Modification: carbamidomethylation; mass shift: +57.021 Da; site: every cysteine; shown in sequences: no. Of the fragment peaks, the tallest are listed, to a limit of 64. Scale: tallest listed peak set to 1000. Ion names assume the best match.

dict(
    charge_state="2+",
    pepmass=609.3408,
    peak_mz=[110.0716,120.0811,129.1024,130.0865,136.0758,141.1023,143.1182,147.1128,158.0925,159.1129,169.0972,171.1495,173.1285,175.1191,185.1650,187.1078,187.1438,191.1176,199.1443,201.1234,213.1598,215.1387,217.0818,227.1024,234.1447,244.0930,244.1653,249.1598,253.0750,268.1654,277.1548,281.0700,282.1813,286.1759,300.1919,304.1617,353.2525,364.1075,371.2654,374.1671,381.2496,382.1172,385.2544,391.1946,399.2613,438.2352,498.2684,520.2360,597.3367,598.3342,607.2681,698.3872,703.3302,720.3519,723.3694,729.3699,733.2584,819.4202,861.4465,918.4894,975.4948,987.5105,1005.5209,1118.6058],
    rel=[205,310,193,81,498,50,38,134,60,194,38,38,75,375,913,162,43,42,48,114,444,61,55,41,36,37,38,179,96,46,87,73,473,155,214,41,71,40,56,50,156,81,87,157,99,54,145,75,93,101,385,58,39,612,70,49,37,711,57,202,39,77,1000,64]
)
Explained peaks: 175.1191 y1+ | 304.1617 y2+ | 391.1946 y3+ | 520.2360 y4+ | 607.2681 y5+ | 720.3519 y6+ | 819.4202 y7+ | 918.4894 y8+ | 1005.5209 y9+ | 1118.6058 y10+ | 213.1598 b2+ | 300.1919 b3+ | 399.2613 b4+ | 158.0925 y1-NH3+ | 374.1671 y3-NH3+ | 703.3302 y6-NH3+ | 987.5105 y9-H2O+ | 282.1813 b3-H2O+ | 381.2496 b4-H2O+ | 185.1650 a2+ | 371.2654 a4+ | 159.1129 int. SV-CO | 169.0972 int. SV-H2O | 171.1495 int. VV-CO | 173.1285 int. LS-CO | 187.1078 int. SV | 199.1443 int. VV | 201.1234 int. LS | 217.0818 int. SE | 268.1654 int. SVV-H2O | 286.1759 int. SVV
Putative peptide: VLSVVISESER
ID confidence: 0.99
Modified residues: none; Precursor error: +0.6 ppm; Cleavages seen: 10 of 10; Order not fixed by the main ion series: none

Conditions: The study covers Spodoptera frugiperda and Trichoplusia ni. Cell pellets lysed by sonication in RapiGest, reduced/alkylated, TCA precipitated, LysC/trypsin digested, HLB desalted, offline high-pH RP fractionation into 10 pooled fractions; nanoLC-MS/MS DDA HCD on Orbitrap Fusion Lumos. Sample details: strain: Sf21; material: cells; extract: tryptic peptides, high pH reversed-phase prefractionated; method: MaxQuant Andromeda peak list, HCD FTMS. Peptides were generated by digestion with trypsin. Charge deconvolution was applied to those fragments whose charge was readable.